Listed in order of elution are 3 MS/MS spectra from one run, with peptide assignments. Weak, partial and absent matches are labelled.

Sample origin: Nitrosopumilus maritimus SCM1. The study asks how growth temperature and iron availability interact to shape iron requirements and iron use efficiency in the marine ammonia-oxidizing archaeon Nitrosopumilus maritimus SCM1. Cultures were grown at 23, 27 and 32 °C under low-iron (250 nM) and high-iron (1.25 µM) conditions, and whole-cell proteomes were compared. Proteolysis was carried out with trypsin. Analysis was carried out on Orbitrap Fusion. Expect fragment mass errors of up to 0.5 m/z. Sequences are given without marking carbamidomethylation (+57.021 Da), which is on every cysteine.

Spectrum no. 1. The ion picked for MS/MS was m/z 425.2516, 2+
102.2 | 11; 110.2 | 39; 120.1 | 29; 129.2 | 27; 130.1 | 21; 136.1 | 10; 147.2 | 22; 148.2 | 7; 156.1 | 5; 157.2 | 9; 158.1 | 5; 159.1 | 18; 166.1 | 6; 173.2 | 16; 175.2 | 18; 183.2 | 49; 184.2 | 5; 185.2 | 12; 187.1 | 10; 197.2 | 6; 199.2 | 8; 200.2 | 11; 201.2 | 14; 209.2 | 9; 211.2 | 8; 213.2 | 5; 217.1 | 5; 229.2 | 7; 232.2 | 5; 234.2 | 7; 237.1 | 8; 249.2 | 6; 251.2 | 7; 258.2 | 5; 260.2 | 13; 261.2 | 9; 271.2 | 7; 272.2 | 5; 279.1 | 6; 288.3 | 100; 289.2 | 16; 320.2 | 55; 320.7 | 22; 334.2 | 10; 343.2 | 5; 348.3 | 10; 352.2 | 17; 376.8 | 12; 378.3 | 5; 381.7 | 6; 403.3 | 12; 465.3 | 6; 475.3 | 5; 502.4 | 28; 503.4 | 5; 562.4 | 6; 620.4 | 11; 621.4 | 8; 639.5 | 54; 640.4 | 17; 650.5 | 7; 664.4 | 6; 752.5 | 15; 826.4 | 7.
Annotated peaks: nothing assigned
ID: unidentified

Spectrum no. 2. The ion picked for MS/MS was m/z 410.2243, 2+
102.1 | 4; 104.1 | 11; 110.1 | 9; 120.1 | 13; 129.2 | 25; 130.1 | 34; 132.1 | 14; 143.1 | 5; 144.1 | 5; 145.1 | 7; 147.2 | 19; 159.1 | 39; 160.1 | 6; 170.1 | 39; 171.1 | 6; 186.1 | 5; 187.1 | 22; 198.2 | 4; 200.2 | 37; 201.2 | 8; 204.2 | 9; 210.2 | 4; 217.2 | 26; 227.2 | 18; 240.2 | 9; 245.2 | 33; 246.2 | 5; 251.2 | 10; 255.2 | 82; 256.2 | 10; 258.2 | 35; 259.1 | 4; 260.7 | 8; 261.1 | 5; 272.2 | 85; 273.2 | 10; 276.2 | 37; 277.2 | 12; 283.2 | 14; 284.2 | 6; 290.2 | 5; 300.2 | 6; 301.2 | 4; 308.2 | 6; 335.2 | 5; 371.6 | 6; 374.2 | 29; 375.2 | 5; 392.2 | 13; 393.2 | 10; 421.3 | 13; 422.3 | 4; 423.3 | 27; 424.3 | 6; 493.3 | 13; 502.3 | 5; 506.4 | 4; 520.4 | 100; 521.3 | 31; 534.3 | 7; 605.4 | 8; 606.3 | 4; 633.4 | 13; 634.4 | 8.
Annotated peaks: nothing assigned
ID: none found

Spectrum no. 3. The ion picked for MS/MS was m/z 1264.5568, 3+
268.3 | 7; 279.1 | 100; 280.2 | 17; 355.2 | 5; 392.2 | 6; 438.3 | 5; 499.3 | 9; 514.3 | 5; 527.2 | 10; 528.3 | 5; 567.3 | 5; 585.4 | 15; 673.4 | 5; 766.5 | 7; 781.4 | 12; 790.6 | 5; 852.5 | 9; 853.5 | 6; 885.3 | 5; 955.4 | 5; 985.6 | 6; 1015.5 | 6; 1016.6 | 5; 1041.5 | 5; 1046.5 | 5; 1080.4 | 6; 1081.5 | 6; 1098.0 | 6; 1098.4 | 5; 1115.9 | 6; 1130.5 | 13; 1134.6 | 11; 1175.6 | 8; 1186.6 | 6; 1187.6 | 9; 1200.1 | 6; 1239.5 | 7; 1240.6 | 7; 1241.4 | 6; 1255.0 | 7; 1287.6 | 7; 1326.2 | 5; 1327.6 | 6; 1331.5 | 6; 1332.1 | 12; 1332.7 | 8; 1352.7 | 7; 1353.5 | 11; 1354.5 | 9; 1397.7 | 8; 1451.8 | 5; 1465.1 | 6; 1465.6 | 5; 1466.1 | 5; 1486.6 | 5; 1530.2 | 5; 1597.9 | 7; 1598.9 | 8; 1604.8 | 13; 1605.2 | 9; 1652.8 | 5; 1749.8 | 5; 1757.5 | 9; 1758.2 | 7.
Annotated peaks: nothing assigned
ID: none found